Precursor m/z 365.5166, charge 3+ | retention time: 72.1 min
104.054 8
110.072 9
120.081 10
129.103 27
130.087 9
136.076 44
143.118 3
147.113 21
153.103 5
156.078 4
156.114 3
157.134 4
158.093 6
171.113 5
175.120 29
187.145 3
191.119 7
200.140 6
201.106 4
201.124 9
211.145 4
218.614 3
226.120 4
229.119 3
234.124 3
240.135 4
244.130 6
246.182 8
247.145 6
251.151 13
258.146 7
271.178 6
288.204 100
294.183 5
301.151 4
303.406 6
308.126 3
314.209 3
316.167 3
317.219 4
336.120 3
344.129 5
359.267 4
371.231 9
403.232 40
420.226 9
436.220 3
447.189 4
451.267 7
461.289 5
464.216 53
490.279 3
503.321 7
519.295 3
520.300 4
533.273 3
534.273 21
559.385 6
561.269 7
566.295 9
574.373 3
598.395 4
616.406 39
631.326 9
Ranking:
1. KN(+0.98)GYPMDIR, probability 99%
Modified residues: deamidation on N2 | Elemental formula: C47H75N13O15S | Calculated monoisotopic mass: 1093.5226 Da | Precursor mass error: +4.9 ppm | Intensity explained: 55% | Cleavages seen: 7 of 8 | Measured neutral mass: 1093.528 Da | Residues the ladder does not order: K1-N2
Ion assignments:
ion	m/z
y1 +R	175.120
y2 +I	288.204
y3 +D	403.232
y4 +M	534.273
y5 +P	631.326
y5++	316.167
b2 +KN(+0.98)	244.130
b3 +G	301.151
b4 +Y	464.216
b5 +P	561.269
y1-NH3	158.093
y2-NH3	271.178
b2-H2O	226.120
b4-NH3	447.189
a4	436.220
a5	533.273
internal DI-CO	201.124
internal DI	229.119
internal N(+0.98)GY	336.120
internal PMD	344.129
imm. M	104.054
imm. Y	136.076

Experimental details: Sample origin: Drosophila melanogaster. Cleavage enzyme: trypsin. Tandem mass spectra were obtained by HCD.